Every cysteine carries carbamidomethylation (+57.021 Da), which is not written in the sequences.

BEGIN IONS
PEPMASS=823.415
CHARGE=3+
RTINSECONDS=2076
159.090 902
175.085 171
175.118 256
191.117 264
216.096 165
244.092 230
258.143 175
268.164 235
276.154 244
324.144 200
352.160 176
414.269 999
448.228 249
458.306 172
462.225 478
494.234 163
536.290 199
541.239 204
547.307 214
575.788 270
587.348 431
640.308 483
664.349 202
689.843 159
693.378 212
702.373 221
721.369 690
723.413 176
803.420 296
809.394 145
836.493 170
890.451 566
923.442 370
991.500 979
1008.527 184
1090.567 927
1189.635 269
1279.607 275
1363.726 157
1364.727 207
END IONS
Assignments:
| m/z | ion |
|---|---|
| 991.500 | y9 |
| 1090.567 | y10 |
| 159.090 | imm W |
| 721.369 | b6 |
| 890.451 | y8 |
| 640.308 | b10²⁺ |
| 462.225 | b7²⁺ |
| 587.348 | y5 |
| 923.442 | b7 |
| 803.420 | y7 |
| 1279.607 | b10 |
| 575.788 | b9²⁺ |
| 1189.635 | y11 |
| 175.118 | y1 |
| 244.092 | int(NE) |
| 702.373 | y6 |
| 693.378 | a6 |
| 664.349 | b5 |
| 536.290 | b4 |
| 458.306 | y4 |
| 216.096 | int(NE-CO) |
| 689.843 | b11²⁺ |
Hits:
1. IRHEQGW[Oxidation]INEVVTSTDELVAR, 0.90
Modifications: oxidation on W7 | Intensity explained: 67% | Bonds covered: 14 of 20 | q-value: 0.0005 | Protein: Urocanate hydratase (hutU, A5FIN3) | Protein's organism: Flavobacterium johnsoniae | Precursor neutral mass: 2467.223 Da | Stretches of unproven order: I1-E4, I8-N9, L18-A20

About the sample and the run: Organism(s): Flavobacterium johnsoniae UW101. The protein sample was treated with trypsin for digestion. Spectra from Orbitrap Fusion Lumos.